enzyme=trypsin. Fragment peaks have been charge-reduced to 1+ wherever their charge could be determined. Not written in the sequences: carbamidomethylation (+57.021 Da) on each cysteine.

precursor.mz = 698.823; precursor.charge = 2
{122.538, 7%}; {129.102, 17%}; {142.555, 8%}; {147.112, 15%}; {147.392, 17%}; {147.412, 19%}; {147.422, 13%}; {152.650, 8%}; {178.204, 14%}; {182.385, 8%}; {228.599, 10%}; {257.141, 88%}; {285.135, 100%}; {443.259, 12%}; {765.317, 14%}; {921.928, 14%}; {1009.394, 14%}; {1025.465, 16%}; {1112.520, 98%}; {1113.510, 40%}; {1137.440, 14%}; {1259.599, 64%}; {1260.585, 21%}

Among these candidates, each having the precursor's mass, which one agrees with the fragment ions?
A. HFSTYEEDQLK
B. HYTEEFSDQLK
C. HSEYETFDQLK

A; HFSTYEEDQLK. Matched b and y ions per candidate: 8 for A, 4 for B and 4 for C.

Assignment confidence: near certain, 99%
Matched peaks: 129.102 -> y1-H2O | 147.112 -> y1 | 257.141 -> a2 | 285.135 -> b2 | 765.317 -> b6 | 1009.394 -> b8 | 1025.465 -> y8 | 1112.520 -> y9 | 1137.440 -> b9 | 1259.599 -> y10